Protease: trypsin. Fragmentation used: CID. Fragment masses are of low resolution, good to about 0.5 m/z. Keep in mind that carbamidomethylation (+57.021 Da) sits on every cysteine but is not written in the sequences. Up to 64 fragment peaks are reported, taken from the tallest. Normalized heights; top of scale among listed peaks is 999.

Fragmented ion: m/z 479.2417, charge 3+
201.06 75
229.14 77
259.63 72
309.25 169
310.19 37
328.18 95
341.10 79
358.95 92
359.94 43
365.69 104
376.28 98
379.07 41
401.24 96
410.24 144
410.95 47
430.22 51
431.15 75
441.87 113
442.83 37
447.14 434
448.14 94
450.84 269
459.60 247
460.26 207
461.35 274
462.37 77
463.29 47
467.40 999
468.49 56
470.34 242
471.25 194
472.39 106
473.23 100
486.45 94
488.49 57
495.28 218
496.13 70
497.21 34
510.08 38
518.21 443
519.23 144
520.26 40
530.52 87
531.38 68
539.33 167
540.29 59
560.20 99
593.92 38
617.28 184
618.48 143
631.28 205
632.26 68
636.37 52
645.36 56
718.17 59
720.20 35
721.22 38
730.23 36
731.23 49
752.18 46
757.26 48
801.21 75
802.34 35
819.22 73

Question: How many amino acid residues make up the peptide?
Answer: 14 amino acid residues.

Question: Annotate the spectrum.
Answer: 376.28 y3 | 447.14 y4 | 518.21 y5 | 259.63 y5(2+) | 617.28 y6 | 309.25 y6(2+) | 539.33 y10(2+) | 201.06 b2 | 720.20 b7 | 819.22 b8 | 410.24 b8(2+) | 459.60 b9(2+) | 495.28 b10(2+) | 341.10 b4-18 | 401.24 b8-18(2+) | 450.84 b9-18(2+) | 358.95 y7(2+) or b4 | 448.14 y4 iso1 | 519.23 y5 iso1

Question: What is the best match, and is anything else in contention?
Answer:
1. EAGTTMEVVAAQTK (confident)

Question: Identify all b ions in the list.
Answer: b2, b7, b8, b9 and b10.